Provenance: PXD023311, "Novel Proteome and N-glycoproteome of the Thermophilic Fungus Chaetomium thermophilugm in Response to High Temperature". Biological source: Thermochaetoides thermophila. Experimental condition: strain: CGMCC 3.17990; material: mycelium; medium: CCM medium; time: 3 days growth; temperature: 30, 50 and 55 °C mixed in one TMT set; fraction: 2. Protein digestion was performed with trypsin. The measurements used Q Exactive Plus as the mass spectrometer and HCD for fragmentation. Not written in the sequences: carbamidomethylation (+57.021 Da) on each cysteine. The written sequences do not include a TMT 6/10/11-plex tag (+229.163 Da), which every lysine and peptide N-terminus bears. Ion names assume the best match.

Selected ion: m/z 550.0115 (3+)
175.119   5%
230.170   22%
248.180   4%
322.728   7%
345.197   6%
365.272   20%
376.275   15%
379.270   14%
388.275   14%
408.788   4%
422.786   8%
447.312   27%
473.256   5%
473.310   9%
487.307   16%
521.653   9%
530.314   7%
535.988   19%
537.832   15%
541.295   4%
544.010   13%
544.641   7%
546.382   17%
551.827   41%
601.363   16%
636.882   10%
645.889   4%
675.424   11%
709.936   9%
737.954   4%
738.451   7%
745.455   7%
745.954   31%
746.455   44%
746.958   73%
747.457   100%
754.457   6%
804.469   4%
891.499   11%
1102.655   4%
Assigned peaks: 376.275 is y1, 447.312 is y2, 546.382 is y3, 675.424 is y4, 804.469 is y5, 891.499 is y6, 322.728 is b2^2, 379.270 is b3^2, 422.786 is b4^2, 487.307 is b5^2, 1102.655 is b6, 551.827 is b6^2, 601.363 is b7^2, 636.882 is b8^2, 544.010 is p-H2O^3, 230.170 is intact tag
Call: KGISEEVAK - confident
Modified residues: only the fixed ones; Molecular formula: C65[13C]12H133N14[15N]3O21; Error: -3.0 ppm; Protein match: 60S ribosomal protein L24-like protein (CTHT_0014380, G0S1P9); Protein's organism: Chaetomium thermophilum; Order not shown by the fragments: K1-G2